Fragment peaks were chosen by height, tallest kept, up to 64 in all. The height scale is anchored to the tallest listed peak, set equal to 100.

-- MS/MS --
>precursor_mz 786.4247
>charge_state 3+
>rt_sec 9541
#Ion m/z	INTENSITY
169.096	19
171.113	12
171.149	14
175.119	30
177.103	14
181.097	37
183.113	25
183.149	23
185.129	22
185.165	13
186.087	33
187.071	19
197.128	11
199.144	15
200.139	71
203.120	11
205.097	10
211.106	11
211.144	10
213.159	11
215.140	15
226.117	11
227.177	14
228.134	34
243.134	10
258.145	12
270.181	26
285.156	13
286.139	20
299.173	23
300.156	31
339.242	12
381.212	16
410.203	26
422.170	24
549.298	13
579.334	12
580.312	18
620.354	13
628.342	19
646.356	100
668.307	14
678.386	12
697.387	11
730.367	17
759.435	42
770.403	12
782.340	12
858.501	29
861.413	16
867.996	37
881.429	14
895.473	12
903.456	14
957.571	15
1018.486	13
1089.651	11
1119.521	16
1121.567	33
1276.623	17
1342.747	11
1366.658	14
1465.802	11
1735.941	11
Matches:
- VVALFDEETDPALVVTAAANALK [very likely, 90%]
PTMs: none
Formula: C106H173N25O35
Theoretical neutral mass: 2356.2526 Da
Intensity explained: 12%
Bonds covered: 6 of 22
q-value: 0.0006
Protein's organism: Cupriavidus metallidurans
Neutral mass: 2356.252 Da
Residues whose order the peaks leave open: L4-D10, P11-L13, T16-K23
Interpreted peaks:
ion	m/z
a2	171.149
b2	199.144
b3	270.181
y8	759.435
y9	858.501
y10	957.571
b10	1119.521

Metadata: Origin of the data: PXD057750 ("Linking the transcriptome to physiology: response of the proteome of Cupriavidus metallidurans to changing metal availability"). Taxonomy: Cupriavidus metallidurans CH34. The sample: medium: Tris-buffered mineral salt medium with sodium gluconate. Peptides were generated by digestion with trypsin. Spectra were recorded on Orbitrap Exploris 480 using HCD fragmentation.